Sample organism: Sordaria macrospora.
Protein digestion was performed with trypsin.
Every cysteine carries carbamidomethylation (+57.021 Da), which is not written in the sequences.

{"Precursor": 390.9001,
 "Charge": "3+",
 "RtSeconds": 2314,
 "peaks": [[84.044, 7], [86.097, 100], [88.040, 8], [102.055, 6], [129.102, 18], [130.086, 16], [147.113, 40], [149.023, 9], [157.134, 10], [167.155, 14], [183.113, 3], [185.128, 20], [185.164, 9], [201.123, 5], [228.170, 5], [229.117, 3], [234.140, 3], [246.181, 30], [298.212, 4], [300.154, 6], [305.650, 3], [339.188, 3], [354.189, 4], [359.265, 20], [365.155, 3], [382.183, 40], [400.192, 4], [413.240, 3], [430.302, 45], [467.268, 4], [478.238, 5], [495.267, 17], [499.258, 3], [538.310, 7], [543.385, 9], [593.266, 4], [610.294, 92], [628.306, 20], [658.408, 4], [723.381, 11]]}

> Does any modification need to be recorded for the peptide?
No reportable modification.

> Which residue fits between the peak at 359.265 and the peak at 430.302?
Measured gap 71.037 versus residue mass 71.037: a match to alanine (A).

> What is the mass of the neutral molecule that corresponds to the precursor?
A neutral mass of 1169.678 Da follows from (m/z − 1.00728) × 3.

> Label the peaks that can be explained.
[(147.113, "y1+"), (246.181, "y2+"), (359.265, "y3+"), (430.302, "y4+"), (543.385, "y5+"), (658.408, "y6+"), (400.192, "b3+"), (628.306, "b5+"), (129.102, "y1-H2O+"), (130.086, "y1-NH3+"), (228.170, "y2-H2O+"), (382.183, "b3-H2O+"), (495.267, "b4-H2O+"), (610.294, "b5-H2O+"), (305.650, "b5-H2O++"), (723.381, "b6-H2O+"), (102.055, "a1+"), (157.134, "int. IA-CO"), (185.128, "int. IA"), (201.123, "int. LD-CO"), (229.117, "int. LD"), (298.212, "int. IAL"), (300.154, "int. DIA"), (413.240, "int. LDIA"), (499.258, "int. NRLD"), (84.044, "immonium E-H2O"), (86.097, "immonium L/I"), (88.040, "immonium D")]

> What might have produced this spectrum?
ENRLDIALVK [very strong]

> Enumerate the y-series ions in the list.
y1, y2, y3, y4, y5 and y6.

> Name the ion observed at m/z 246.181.
At m/z 246.181 the ion is y2+, which denotes the last 2 residues (VK), charge 1+.

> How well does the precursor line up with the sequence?
Against the calculated m/z of 390.8996, the error is +1.4 ppm.